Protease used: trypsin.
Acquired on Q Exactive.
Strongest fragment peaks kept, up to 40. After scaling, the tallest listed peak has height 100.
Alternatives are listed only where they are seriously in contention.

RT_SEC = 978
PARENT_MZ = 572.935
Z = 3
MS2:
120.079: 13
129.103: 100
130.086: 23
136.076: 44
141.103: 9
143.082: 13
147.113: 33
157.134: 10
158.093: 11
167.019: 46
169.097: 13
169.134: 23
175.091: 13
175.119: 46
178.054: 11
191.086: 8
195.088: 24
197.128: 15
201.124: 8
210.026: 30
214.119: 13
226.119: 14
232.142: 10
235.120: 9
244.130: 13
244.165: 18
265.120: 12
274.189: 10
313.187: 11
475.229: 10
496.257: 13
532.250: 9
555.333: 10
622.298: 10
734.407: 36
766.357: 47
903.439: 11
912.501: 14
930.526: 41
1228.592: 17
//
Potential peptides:
1. GVSMNPIDHPHGGGEGR, 0.90
Mods: none | Calculated monoisotopic mass: 1715.7798 Da | Intensity explained: 34% | Backbone bonds with an ion: 7 of 16 | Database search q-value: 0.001 | Residues whose order the peaks leave open: G1-S3, M4-N5, P6-H9, P10-H11, G13-E15
Assigned peaks: a2 129.103 | y8 766.357 | y1 175.119 | y12 1228.592 | b3-H2O 226.119 | b3 244.130 | y1-NH3 158.093 | y2 232.142 | y5 475.229 | y6 532.250